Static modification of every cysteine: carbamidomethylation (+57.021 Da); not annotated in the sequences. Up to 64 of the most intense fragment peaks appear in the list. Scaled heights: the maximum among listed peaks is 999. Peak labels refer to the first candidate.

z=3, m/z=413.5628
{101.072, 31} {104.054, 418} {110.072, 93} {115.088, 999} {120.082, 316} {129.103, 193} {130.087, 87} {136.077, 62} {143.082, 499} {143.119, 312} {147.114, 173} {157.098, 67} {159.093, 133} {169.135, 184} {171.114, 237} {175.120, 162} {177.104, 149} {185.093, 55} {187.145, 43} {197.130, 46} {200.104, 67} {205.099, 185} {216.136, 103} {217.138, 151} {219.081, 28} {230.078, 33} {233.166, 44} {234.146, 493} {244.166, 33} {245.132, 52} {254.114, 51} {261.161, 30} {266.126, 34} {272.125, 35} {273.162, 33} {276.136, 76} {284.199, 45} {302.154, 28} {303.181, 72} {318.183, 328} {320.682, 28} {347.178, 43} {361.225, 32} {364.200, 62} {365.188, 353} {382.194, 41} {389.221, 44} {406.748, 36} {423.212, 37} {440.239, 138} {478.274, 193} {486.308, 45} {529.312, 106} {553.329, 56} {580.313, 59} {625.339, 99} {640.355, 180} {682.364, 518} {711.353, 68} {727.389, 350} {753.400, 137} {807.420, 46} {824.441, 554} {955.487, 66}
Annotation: imm. Q (101.07); imm. M (104.05); imm. H (110.07); a2 (143.12); b2 (171.11); y1 (175.12); int. PSS-H2O (254.11); int. PSS (272.13); b3 (284.20); int. GIM (302.15); y2 (303.18); y5 2+ (320.68); y6 2+ (364.20); y3-NH3 (423.21); y3 (440.24); y4 (553.33); y5 (640.36); y6 (727.39); y7-NH3 (807.42); y7 (824.44); y8 (955.49)
Top hit: IGIMPSSIHQR
Estimated probability: 99%
Modifications: none; Error: +5.2 ppm; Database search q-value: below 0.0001; Protein's organism: Candida albicans; Stretches of unproven order: I1-G2

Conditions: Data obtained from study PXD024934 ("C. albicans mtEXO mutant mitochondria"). The sample was obtained from Candida albicans. Sample details: material: isolated mitochondria; extract: FASP trypsin digest. Proteins were cut into peptides with trypsin. Instrument = LTQ Orbitrap Elite; fragmentation = HCD.